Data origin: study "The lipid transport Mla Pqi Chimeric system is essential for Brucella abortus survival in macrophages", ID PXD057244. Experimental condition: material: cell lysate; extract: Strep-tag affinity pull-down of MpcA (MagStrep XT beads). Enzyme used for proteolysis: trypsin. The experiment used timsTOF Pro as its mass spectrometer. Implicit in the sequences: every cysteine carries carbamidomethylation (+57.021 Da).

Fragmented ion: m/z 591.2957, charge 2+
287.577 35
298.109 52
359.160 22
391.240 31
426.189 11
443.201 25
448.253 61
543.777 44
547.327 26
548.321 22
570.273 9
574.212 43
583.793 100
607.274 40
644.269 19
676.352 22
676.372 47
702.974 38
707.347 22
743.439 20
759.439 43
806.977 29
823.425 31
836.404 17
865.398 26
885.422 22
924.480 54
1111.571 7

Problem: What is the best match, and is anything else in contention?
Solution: AGETFEVGPFK (0.99)

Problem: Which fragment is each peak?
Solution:
mz,ion
359.160,b4
391.240,y3
448.253,y4
547.327,y5
676.372,y6
823.425,y7
924.480,y8

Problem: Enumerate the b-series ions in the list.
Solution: b4.